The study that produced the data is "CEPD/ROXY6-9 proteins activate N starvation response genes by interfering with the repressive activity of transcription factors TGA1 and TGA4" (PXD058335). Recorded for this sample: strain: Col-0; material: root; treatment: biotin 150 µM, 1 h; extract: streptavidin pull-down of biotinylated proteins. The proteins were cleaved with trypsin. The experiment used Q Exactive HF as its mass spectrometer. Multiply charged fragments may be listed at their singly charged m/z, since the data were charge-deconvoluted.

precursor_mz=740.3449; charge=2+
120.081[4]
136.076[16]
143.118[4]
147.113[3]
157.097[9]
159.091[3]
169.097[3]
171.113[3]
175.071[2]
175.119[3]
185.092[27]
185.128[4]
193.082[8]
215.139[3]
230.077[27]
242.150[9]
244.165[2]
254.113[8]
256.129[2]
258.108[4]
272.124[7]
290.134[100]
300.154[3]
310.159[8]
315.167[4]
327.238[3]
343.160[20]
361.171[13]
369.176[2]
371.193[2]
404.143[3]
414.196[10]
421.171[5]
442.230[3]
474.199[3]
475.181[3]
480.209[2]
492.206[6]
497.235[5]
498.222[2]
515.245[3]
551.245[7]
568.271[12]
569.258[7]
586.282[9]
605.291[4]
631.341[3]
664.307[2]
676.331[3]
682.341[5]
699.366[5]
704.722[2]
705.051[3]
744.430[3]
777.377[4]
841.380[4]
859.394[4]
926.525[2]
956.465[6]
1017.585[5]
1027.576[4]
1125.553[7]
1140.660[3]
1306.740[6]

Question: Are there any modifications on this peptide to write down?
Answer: Negative.

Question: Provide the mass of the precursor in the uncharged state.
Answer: 1478.675 Da, found by subtracting 1.00728 from the m/z and multiplying the difference by 2.

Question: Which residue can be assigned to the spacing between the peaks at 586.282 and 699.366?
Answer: Taking the difference yields 113.084, in agreement with leucine or isoleucine (L/I), residue mass 113.084.

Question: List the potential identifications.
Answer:
1) DNLATAIQEYAPSS	very strong

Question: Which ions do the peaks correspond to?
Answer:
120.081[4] unassigned
136.076[16] Y immonium
143.118[4] unassigned
147.113[3] unassigned
157.097[9] internal-PS-CO
159.091[3] unassigned
169.097[3] internal-AP
171.113[3] unassigned
175.071[2] y(2)-H2O
175.119[3] unassigned
185.092[27] internal-PS
185.128[4] internal-LA
193.082[8] y(2)
215.139[3] unassigned
230.077[27] b(2)
242.150[9] internal-IQ
244.165[2] unassigned
254.113[8] unassigned
256.129[2] internal-APS
258.108[4] internal-QE
272.124[7] y(3)-H2O
290.134[100] y(3)
300.154[3] unassigned
310.159[8] unassigned
315.167[4] a(3)
327.238[3] unassigned
343.160[20] b(3)
361.171[13] y(4)
369.176[2] unassigned
371.193[2] internal-IQE
404.143[3] unassigned
414.196[10] b(4)
421.171[5] internal-QEY
442.230[3] internal-AIQE
474.199[3] unassigned
475.181[3] unassigned
480.209[2] unassigned
492.206[6] internal-QEYA
497.235[5] b(5)-H2O
498.222[2] b(5)-NH3
515.245[3] b(5)
551.245[7] unassigned
568.271[12] b(6)-H2O
569.258[7] b(6)-NH3
586.282[9] b(6)
605.291[4] unassigned
631.341[3] unassigned
664.307[2] unassigned
676.331[3] unassigned
682.341[5] b(7)-NH3
699.366[5] b(7)
704.722[2] unassigned
705.051[3] unassigned
744.430[3] unassigned
777.377[4] unassigned
841.380[4] unassigned
859.394[4] unassigned
926.525[2] unassigned
956.465[6] b(9)
1017.585[5] unassigned
1027.576[4] unassigned
1125.553[7] unassigned
1140.660[3] unassigned
1306.740[6] unassigned

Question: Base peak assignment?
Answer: The ion at m/z 290.134 is y(3), corresponding to the last 3 residues (PSS), charge 1+.

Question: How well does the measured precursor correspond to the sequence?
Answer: The error is -9.2 ppm, given a calculated m/z of 740.3517.